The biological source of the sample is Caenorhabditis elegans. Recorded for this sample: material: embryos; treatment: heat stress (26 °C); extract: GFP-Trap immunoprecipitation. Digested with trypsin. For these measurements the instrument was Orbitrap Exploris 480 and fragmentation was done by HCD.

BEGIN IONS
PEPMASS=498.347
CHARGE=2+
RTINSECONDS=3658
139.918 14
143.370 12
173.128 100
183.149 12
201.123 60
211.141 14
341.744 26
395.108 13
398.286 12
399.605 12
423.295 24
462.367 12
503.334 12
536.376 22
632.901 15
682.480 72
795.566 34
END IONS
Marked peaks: 682.48 is y6 | 341.74 is y6^2 | 795.57 is y7 +L | 398.29 is y7^2 | 201.12 is b2 +SI | 173.13 is a2 | 183.15 is internal-LP-CO | 211.14 is internal-LP | 423.30 is internal-LPLV | 536.38 is internal-PLVLL
Call: SILPLVLLK (90%)
Modified residues: none | Elemental formula: C49H90N10O11 | Intensity explained: 81% | Source protein: Maestro heat-like repeat-containing protein family member 1 homolog (hpo-27, K8ERU3) | Taxon: Caenorhabditis elegans | Order not fixed by the main ion series: S1-I2, P4-K9